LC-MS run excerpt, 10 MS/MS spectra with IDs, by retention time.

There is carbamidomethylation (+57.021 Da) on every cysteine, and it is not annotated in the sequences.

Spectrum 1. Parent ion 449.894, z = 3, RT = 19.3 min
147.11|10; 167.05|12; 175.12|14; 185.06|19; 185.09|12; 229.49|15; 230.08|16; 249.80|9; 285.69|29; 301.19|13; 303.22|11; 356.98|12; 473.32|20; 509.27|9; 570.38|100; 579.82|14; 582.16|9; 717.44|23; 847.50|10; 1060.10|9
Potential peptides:
#1 DNTGNEFPAVKR (99%)
Mods: none
Formula: C57H90N18O20
Measured neutral mass: 1346.660 Da
Residues the ladder does not order: D1-N2, G4-E6, A9-V10
Peak labels: y5 at 570.38; y5²⁺ at 285.69; y6 at 717.44; y4 at 473.32; b2 at 230.08; y1 at 175.12; y2 at 303.22; y9²⁺ at 509.27

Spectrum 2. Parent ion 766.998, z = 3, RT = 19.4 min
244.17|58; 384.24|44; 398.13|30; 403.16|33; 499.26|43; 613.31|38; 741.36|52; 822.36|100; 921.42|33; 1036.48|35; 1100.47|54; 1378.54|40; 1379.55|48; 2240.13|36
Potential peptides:
#1 RQVDNQEDDYDVDEYGNPK (99%)
Mods: none
Formula: C95H139N27O40
Measured neutral mass: 2297.972 Da
Residues the ladder does not order: R1-V3, E7-D9, D13-N17, P18-K19
Peak labels: y7 at 822.36; y2 at 244.17; b9 at 1100.47; b6 at 741.36; b11+i at 1379.55; b3 at 384.24; b4 at 499.26; b11 at 1378.54; b5 at 613.31; y9 at 1036.48; y8 at 921.42

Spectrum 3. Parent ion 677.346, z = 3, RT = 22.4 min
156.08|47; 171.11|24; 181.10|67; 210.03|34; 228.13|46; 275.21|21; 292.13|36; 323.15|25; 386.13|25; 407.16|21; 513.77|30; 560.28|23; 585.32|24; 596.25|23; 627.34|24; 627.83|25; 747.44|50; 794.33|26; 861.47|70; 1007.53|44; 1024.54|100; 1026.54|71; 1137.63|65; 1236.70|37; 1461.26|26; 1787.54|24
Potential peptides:
#1 YQDNSSVVLYNSGTNIKK (90%)
Mods: none
Formula: C88H140N24O31
Measured neutral mass: 2029.016 Da
Residues the ladder does not order: Y1-Q2, D3-V7, S12-I16
Peak labels: y9 at 1024.54; y8 at 861.47; y10 at 1137.63; y7 at 747.44; NI internal at 228.13; y9-NH3 at 1007.53; y11 at 1236.70; b2 at 292.13; b7 at 794.33; y2 at 275.21

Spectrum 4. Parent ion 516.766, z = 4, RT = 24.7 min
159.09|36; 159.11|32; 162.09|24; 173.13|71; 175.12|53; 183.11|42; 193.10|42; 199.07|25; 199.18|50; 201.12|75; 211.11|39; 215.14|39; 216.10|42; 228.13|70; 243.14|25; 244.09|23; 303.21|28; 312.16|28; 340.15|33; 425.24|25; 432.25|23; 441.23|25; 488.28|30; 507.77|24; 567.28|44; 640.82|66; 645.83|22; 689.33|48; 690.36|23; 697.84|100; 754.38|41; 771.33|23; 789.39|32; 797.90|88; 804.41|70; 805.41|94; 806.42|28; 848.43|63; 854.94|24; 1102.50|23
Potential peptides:
#1 LNELSLNFSNKNEEEKR (99%)
Mods: none
Formula: C87H142N26O32
Measured neutral mass: 2063.035 Da
Residues the ladder does not order: L1-N2, E3-L4, S9-E14
Peak labels: y11²⁺ at 697.84; y13²⁺ at 797.90; b2 at 228.13; y10²⁺ at 640.82; y1 at 175.12; y11-NH3²⁺ at 689.33; y9²⁺ at 567.28; y12²⁺ at 754.38; b2-NH3 at 211.11; b3-NH3 at 340.15; y13-NH3²⁺ at 789.39; y2 at 303.21; y3 at 432.25

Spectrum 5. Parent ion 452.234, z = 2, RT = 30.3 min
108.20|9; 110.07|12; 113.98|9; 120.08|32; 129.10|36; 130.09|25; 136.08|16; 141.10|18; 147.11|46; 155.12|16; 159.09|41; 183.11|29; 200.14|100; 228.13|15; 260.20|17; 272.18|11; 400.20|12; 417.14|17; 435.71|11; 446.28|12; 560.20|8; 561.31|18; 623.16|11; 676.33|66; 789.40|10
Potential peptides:
#1 NIDDWLK (99%)
Mods: none
Formula: C41H62N10O13
Measured neutral mass: 902.453 Da
Residues the ladder does not order: none
Peak labels: a2 at 200.14; y5 at 676.33; y1 at 147.11; immonium W at 159.09; y1-H2O at 129.10; y1-NH3 at 130.09; y4 at 561.31; y2 at 260.20; DDW internal at 417.14; b2 at 228.13; y3 at 446.28; y6 at 789.40

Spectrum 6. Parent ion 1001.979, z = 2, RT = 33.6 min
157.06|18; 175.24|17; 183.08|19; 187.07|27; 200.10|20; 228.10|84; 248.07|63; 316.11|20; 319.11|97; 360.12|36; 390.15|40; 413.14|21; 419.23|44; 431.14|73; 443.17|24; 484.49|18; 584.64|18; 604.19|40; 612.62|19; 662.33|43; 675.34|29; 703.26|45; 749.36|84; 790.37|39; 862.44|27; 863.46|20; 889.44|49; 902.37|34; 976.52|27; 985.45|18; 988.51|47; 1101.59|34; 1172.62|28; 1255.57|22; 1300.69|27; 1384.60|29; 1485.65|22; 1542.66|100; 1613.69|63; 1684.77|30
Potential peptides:
#1 [Acetyl]-MGEEDVQALVVDNGSGNVK (99%)
Mods: acetylation on the N-terminus
Formula: C82H135N23O33S
Measured neutral mass: 2001.943 Da
Residues the ladder does not order: M1-E3, E4-D5, N13-K19
Peak labels: GEED internal at 431.14; y9 at 889.44; y10 at 988.51; b6 at 703.26; b5 at 604.19; y8 at 790.37; b3 at 360.12; b8 at 902.37; y11 at 1101.59; y7 at 675.34; y12 at 1172.62; y13 at 1300.69; GEE internal at 316.11

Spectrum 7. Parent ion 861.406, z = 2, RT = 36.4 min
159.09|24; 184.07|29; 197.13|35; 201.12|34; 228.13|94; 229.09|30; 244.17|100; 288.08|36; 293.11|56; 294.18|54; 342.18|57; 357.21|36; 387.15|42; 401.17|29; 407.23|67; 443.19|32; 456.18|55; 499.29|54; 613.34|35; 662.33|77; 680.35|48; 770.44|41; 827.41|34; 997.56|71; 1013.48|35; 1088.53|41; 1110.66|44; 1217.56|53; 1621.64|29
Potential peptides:
#1 INNYENFFCIYPK (99%)
Mods: only the fixed ones
Formula: C81H112N18O22S
Measured neutral mass: 1720.797 Da
Residues the ladder does not order: I1-N2, N6-F7, C9-I10, P12-K13
Peak labels: y2 at 244.17; b2 at 228.13; y3 at 407.23; b3 at 342.18; y9 at 1217.56; y5 at 680.35; y8 at 1088.53; y6 at 827.41

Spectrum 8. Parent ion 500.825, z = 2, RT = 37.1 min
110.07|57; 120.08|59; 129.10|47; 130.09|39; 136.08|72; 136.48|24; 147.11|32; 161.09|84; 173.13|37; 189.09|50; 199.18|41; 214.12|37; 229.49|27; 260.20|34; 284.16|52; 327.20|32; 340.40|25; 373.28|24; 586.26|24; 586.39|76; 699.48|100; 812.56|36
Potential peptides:
#1 TSLIVNLLK (90%)
#2 TSLLVNLIK (10%)
Mods: none
Formula: C46H85N11O13
Measured neutral mass: 999.635 Da
Residues the ladder does not order: T1-S2, V5-N6
Peak labels, assuming the first: y6 at 699.48; a2 at 161.09; y5 at 586.39; b3-H2O at 284.16; b2 at 189.09; y1-H2O at 129.10; y1-NH3 at 130.09; VN internal at 214.12; y7 at 812.56; y2 at 260.20; y1 at 147.11; IVN internal at 327.20; y3 at 373.28

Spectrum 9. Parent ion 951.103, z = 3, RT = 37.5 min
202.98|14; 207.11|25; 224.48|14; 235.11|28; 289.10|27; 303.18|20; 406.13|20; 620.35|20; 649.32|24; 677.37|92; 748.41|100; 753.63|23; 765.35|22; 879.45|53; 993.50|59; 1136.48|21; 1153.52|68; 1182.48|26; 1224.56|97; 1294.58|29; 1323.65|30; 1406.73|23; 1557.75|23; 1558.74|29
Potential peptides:
#1 YDKLEDECQISFVACNMAGGFLQR (90%)
Mods: only the fixed ones
Formula: C122H187N33O40S3
Measured neutral mass: 2850.287 Da
Residues the ladder does not order: Y1-E5, D6-I10, S11-F12, G20-L22, Q23-R24
Peak labels: y7 at 748.41; y11 at 1224.56; y6 at 677.37; y10 at 1153.52; y9 at 993.50; y8 at 879.45; y12 at 1323.65; b10 at 1294.58; y14+i at 1558.74; SF internal at 235.11; CQ internal at 289.10; SF-CO internal at 207.11; b5 at 649.32; y14 at 1557.75; y10-NH3 at 1136.48; y5 at 620.35; CNM internal at 406.13; y2 at 303.18

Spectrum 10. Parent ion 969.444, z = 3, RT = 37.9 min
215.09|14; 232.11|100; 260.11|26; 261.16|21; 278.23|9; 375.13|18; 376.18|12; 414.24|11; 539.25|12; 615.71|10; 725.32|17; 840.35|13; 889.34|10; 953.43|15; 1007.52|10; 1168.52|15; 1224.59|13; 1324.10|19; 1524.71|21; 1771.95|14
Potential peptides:
#1 CVDCDNEPVLLHTEATVIDWYDNK (90%)
Mods: only the fixed ones
Formula: C125H188N32O44S2
Measured neutral mass: 2905.310 Da
Residues the ladder does not order: C1-V2, C4-E7, P8-E14, A15-V17, N23-K24
Peak labels: a2 at 232.11; b2 at 260.11; y2 at 261.16; y22²⁺ at 1324.10; b3 at 375.13; y5 at 725.32; y7 at 953.43; y10 at 1224.59; y6 at 840.35; y4 at 539.25; y3 at 376.18; y17²⁺ at 1007.52

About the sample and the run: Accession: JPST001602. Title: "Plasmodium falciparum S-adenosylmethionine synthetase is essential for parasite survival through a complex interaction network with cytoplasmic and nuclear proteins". Sample details: organism: Plasmodium falciparum; strain: NF54; extract: streptavidin pull-down of biotinylated proteins; method: nanoLC-MS/MS Orbitrap Exploris 480 DDA positive mode. Digestion enzyme: trypsin. The technique used to fragment the peptides was HCD.